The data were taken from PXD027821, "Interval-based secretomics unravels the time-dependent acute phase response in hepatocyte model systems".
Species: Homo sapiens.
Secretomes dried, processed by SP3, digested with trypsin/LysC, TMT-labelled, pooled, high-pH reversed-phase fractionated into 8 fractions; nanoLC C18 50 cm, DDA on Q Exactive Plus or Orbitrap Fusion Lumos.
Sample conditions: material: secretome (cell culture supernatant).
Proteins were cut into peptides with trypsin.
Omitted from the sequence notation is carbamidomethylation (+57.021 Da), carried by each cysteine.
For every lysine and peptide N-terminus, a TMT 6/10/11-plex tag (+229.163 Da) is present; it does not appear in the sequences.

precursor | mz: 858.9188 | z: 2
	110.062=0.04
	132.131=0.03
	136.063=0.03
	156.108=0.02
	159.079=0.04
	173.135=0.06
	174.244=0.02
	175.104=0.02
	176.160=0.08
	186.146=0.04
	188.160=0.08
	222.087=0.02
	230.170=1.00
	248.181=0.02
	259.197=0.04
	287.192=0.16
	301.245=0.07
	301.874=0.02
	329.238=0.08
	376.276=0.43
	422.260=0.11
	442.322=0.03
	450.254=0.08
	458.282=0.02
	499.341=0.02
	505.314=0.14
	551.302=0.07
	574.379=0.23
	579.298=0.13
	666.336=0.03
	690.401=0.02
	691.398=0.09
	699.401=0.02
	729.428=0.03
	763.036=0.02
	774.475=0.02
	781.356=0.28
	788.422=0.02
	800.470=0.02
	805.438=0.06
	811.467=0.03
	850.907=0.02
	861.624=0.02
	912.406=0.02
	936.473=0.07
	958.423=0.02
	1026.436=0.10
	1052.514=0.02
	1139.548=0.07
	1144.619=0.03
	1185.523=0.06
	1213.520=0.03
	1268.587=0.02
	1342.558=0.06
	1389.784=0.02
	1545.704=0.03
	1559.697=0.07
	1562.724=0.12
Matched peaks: 230.17 (intact tag), 259.20 (a1+), 287.19 (b1+), 376.28 (y1+), 422.26 (a2+), 450.25 (b2+), 505.31 (y2+), 551.30 (a3+), 579.30 (b3+), 666.34 (b4+), 691.40 (y3+), 781.36 (b5+), 788.42 (y4-NH3+), 805.44 (y4+), 912.41 (b6+), 936.47 (y5+), 1026.44 (b7+)
First choice: GYESDMNWEK 99%
PTMs: only the fixed ones; Calculated monoisotopic mass: 1715.8231 Da; Mass error: -0.0 ppm; Matched intensity: 63%; Bonds covered: 9 of 9; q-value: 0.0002; Source protein: Aldehyde oxidase (AOX1, Q06278); Taxon: Homo sapiens; Precursor neutral mass: 1715.823 Da; Residues whose order the peaks leave open: none